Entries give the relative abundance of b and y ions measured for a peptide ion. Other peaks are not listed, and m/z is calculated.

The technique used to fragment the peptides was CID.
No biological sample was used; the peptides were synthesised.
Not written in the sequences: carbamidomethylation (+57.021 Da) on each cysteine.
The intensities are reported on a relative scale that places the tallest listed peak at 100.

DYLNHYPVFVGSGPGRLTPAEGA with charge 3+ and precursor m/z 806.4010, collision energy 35
444.209;19 = y5+ | 545.257;4 = y6+
624.806;2 = b10++ | 643.283;2 = b5+
653.317;2 = b11++ | 658.341;1 = y7+
725.344;4 = b13++ | 757.902;6 = y16++
880.431;4 = b16++ | 936.973;15 = b17++
968.516;3 = y10+ | 987.497;100 = b18++
1002.468;2 = b8+ | 1025.537;1 = y11+
1071.542;6 = b20++ | 1136.063;7 = b21++

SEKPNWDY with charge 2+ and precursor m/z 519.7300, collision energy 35
182.081;41 = y1+ | 217.082;24 = b2+
278.640;6 = b5++ | 297.108;31 = y2+
345.177;10 = b3+ | 411.693;2 = y6++
429.193;70 = b7++ | 483.187;8 = y3+
556.273;8 = b5+ | 597.230;1 = y4+
694.283;43 = y5+ | 742.352;43 = b6+
822.378;52 = y6+ | 857.379;100 = b7+

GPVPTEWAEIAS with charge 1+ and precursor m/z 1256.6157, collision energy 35
581.293;4 = b6+ | 676.330;2 = y6+
767.372;9 = b7+ | 805.373;1 = y7+
838.409;12 = b8+ | 906.420;1 = y8+
967.452;25 = b9+ | 1003.473;22 = y9+
1080.536;100 = b10+ | 1151.573;90 = b11+
1199.594;2 = y11+

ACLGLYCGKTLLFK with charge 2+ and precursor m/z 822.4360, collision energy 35
232.075;2 = b2+ | 294.181;22 = y2+
345.159;4 = b3+ | 402.181;10 = b4+
407.265;16 = y3+ | 512.241;1 = b9++
515.265;14 = b5+ | 520.349;13 = y4+
562.765;4 = b10++ | 565.307;14 = y9++
619.307;4 = b11++ | 621.397;29 = y5+
650.360;44 = y11++ | 675.849;5 = b12++
678.328;15 = b6+ | 706.902;76 = y12++
749.492;11 = y6+ | 786.917;14 = y13++
806.513;39 = y7+ | 838.359;8 = b7+
895.380;3 = b8+ | 966.544;61 = y8+
1023.475;8 = b9+ | 1124.523;8 = b10+
1129.607;100 = y9+ | 1237.607;17 = b11+
1242.692;16 = y10+ | 1299.713;47 = y11+
1350.691;34 = b12+ | 1412.797;14 = y12+
1497.759;16 = b13+

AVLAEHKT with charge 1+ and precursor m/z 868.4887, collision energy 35
385.219;8 = y3+ | 484.277;3 = b5+
514.262;2 = y4+ | 585.299;5 = y5+
621.336;40 = b6+ | 698.383;6 = y6+
749.430;100 = b7+

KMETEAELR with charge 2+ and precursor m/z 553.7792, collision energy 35
175.119;4 = y1+ | 260.143;5 = b2+
288.203;61 = y2+ | 389.185;8 = b3+
417.246;3 = y3+ | 488.283;17 = y4+
489.732;4 = y8++ | 490.233;3 = b4+
617.325;10 = y5+ | 619.276;7 = b5+
690.313;2 = b6+ | 718.373;37 = y6+
819.355;55 = b7+ | 847.416;76 = y7+
932.439;5 = b8+ | 978.456;100 = y8+

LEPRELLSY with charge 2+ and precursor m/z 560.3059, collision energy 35
182.081;9 = y1+ | 243.134;31 = b2+
269.113;28 = y2+ | 382.197;6 = y3+
426.253;3 = b7++ | 439.243;62 = y7++
469.769;20 = b8++ | 495.281;1 = y4+
496.288;2 = b4+ | 503.764;1 = y8++
738.414;13 = b6+ | 851.499;44 = b7+
877.478;100 = y7+ | 938.531;14 = b8+

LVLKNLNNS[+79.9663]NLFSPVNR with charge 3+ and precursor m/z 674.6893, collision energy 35
213.160;13 = b2+ | 227.673;1 = b4++
243.145;5 = y4++ | 284.694;1 = b5++
286.661;4 = y5++ | 289.162;2 = y2+
326.244;6 = b3+ | 341.237;2 = b6++
360.195;4 = y6++ | 388.230;2 = y3+
398.258;2 = b7++ | 416.737;2 = y7++
454.339;3 = b4+ | 455.279;7 = b8++
473.759;5 = y8++ | 485.283;37 = y4+
538.779;34 = b9++ | 557.258;5 = y9++
568.382;29 = b5+ | 572.315;86 = y5+
595.800;14 = b10++ | 614.280;5 = y10++
652.342;97 = b11++ | 681.466;6 = b6+
719.383;100 = y6+ | 725.876;25 = b12++
727.843;8 = y12++ | 769.392;14 = b13++
784.865;5 = y13++ | 795.509;40 = b7+
817.919;3 = b14++ | 832.468;15 = y7+
848.912;6 = y14++ | 867.453;3 = b15++
905.454;38 = y15++ | 909.552;3 = b8+
924.474;50 = b16++ | 946.510;4 = y8+
1076.550;3 = b9+ | 1190.593;3 = b10+
1303.677;3 = b11+

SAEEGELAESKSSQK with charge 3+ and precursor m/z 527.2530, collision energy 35
159.076;3 = b2+ | 288.119;2 = b3+
332.685;1 = y6++ | 397.206;2 = y7++
417.162;2 = b4+ | 432.725;3 = y8++
489.267;3 = y9++ | 553.788;2 = y10++
582.299;13 = y11++ | 646.820;26 = y12++
711.341;100 = y13++ | 746.860;4 = y14++

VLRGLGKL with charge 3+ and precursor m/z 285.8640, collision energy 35
185.134;6 = b3++ | 213.160;3 = b2+
270.187;2 = b5++ | 317.218;4 = y3+
322.216;29 = y6++ | 378.758;100 = y7++